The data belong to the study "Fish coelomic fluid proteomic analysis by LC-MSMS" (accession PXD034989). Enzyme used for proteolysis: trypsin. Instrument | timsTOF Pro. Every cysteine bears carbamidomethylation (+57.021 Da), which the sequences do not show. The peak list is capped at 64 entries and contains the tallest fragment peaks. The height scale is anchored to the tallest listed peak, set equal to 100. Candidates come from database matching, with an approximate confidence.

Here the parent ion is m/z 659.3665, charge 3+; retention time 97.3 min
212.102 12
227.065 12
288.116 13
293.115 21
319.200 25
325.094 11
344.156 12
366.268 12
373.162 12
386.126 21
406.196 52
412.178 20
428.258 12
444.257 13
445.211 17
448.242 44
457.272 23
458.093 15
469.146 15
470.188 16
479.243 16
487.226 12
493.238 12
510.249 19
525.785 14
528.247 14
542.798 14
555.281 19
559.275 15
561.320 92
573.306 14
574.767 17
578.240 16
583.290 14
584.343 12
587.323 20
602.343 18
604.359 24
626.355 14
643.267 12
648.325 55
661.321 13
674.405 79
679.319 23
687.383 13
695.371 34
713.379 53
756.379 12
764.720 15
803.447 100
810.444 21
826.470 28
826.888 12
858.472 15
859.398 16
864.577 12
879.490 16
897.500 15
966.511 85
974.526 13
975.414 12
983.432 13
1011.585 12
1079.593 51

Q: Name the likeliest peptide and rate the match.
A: ILTEGAQLALYEILEATK (very high)

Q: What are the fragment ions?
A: y3+ at 319.20 | y4+ at 448.24 | y5+ at 561.32 | y6+ at 674.41 | y7+ at 803.45 | y8+ at 966.51 | y9+ at 1079.59 | b7+ at 713.38 | b8+ at 826.47 | b9+ at 897.50 | y12-H2O++ at 687.38 | b7-H2O+ at 695.37 | b9-H2O+ at 879.49 | int(TEG) at 288.12 | int(LYE) at 406.20

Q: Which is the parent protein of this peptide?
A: Kininogen 1 (A0A8C1X0I0, Cyprinus carpio), residues 49 to 66; number of other genes with the same peptide: 1.

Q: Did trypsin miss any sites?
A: It has none.

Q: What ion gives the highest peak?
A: Peak m/z 803.447 -> y7+: the last 7 residues (EILEATK), charge 1+.

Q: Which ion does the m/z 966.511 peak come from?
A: What appears at m/z 966.511 is y8+, namely the last 8 residues (YEILEATK), charge 1+.